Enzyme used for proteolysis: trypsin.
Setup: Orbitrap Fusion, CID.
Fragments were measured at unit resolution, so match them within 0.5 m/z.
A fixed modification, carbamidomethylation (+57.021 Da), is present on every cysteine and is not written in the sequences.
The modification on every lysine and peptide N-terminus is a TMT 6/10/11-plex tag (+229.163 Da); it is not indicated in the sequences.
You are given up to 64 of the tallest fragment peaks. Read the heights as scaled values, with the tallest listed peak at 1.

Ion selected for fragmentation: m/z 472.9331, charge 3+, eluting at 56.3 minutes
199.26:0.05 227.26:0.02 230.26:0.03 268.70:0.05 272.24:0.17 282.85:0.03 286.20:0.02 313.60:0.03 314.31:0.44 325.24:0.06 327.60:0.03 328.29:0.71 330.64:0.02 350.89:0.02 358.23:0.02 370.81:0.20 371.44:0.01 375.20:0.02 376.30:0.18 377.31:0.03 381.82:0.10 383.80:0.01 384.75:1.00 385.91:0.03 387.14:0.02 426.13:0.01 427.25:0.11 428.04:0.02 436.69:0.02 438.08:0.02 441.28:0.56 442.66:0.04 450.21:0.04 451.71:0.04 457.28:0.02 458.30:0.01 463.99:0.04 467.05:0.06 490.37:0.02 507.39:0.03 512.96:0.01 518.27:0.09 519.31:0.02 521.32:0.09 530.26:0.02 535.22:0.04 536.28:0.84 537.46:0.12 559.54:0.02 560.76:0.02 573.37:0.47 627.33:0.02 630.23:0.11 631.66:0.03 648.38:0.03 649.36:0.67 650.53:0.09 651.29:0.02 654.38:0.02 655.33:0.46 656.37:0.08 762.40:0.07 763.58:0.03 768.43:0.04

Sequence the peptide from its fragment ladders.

The precursor has m/z 472.9331 and charge 3+, which gives a neutral mass of 1415.777 Da.

y series | from C-terminus | start H2O + H+ (19.018):
y1 376.30: +357.28 = K(+229.16)
y2 536.28: +159.98 = C(+57.02)
y3 649.36: +113.08 = L/I
y4 762.40: +113.04 = L/I
The last y ion falls 654.38 short of MH+, which corresponds to a gap that this step does not resolve

b series, reading in from the N-terminus, initial value a proton (1.007):
b2 518.27: +517.26 = a gap, perhaps C(+57.02) + Q, after taking off the terminal +229.16
b3 655.33: +137.06 = H
b4 768.43: +113.10 = L/I
MH+ less water exceeds the last b ion by 630.34, corresponding to a gap that this step does not resolve

These singly charged ions give only part of the sequence: (517.26 Da)HLLCK. I and L are not distinguished.

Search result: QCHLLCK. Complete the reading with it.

[TMT6plex]-QC[Carbamidomethyl] weighs 517.252, for the gap of 517.26.
Peptide mass: 1415.778 Da (calculated).

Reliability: very high
Annotation: 384.75 -> b4 2+, 536.28 -> y2, 328.29 -> b3 2+, 649.36 -> y3, 441.28 -> b5 2+, 655.33 -> b3, 376.30 -> y1, 537.46 -> y2 13C, 381.82 -> y4 2+, 650.53 -> y3 13C, 521.32 -> b6 2+, 518.27 -> b2, 656.37 -> b3 13C, 762.40 -> y4, 325.24 -> y3 2+, 768.43 -> b4, 377.31 -> y1 13C, 763.58 -> y4 13C, 530.26 -> y6 2+